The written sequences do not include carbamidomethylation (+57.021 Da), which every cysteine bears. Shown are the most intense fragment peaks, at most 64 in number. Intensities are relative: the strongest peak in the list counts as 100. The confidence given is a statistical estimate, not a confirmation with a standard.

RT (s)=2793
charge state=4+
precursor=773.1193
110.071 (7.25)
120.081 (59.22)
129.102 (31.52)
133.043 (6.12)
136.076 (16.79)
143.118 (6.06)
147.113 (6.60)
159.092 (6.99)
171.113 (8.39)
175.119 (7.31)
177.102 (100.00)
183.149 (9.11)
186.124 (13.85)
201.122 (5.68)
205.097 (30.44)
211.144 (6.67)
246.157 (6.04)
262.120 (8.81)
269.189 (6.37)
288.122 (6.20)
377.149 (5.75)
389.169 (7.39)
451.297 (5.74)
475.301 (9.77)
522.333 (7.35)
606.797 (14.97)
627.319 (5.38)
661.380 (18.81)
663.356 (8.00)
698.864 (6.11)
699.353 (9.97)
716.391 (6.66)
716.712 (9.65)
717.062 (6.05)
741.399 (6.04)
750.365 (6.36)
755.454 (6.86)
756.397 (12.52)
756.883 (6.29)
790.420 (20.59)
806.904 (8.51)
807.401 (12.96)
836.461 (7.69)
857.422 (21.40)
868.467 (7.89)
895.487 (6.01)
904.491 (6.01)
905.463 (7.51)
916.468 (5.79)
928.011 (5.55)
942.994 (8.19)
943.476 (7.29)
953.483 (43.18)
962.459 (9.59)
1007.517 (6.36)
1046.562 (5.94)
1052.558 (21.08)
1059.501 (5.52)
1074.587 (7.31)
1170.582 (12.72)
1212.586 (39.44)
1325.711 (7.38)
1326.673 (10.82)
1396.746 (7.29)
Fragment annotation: 177.10 [a2], 120.08 [immonium F], 953.48 [y7], 1212.59 [y9], 205.10 [b2], 857.42 [y14(2+)], 1052.56 [y8], 790.42 [y6], 661.38 [y5], 136.08 [immonium Y], 606.80 [y9(2+)], 186.12 [internal-GK], 807.40 [y13(2+) isotope], 1170.58 [y20(2+)], 475.30 [y4], 962.46 [y26(3+)], 262.12 [b3], 806.90 [y13(2+)], 171.11 [internal-GL], 905.46 [y15-NH3(2+)], 389.17 [internal-TTDA], 175.12 [y1], 159.09 [immonium W], 288.12 [internal-TDA], 133.04 [immonium C(cam)], 698.86 [y11(2+)], 143.12 [internal-GL-CO], 246.16 [y2], 377.15 [b4]
ID: GFGDSTGKPTEEGLTTDAICVYEWTKAR
Probability: 0.99
PTMs: only the fixed ones; Elemental formula: C134H205N35O47S; Theoretical neutral mass: 3088.4448 Da; Precursor error: +1.1 ppm; Intensity explained: 66%; Cleavages seen: 15 of 27

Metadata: Experimental condition: run type: standard. Fragmentation | HCD. Material: synthetic peptides.